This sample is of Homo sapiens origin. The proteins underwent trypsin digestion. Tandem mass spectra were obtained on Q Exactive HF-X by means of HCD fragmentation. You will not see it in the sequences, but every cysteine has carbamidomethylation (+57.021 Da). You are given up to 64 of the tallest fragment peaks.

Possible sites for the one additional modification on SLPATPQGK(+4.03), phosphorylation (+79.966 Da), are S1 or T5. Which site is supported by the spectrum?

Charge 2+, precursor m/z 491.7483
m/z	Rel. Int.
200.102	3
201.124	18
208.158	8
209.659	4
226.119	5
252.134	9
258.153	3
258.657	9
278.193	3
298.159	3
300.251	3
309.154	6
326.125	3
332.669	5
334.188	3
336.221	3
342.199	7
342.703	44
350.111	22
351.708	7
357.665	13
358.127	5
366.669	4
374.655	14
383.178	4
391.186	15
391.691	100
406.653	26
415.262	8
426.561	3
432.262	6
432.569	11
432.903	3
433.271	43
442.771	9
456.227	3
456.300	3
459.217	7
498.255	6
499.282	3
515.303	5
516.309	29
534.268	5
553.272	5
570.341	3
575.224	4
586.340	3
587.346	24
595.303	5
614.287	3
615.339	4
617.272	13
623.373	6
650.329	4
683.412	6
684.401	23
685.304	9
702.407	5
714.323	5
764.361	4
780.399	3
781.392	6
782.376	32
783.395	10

Fits T5, not S1: b2 at 201.124, y7^2+ at 391.691 and y7 at 782.376. Position of the modification: T5. Written out: SLPAT(+79.97)PQGK(+4.03).

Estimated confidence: 99%
Identified fragments: 201.124: b2; 208.158: y2; 226.119: PQ internal; 258.657: y5-98^2+; 336.221: y3; 342.703: y7-98^2+; 350.111: PAT(+79.97) internal; 383.178: y7-17^2+; 391.691: y7^2+; 415.262: y4-18; 433.271: y4; 516.309: y5-98; 575.224: PAT(+79.97)PQ internal; 587.346: y6-98; 614.287: y5; 684.401: y7-98; 764.361: y7-18; 782.376: y7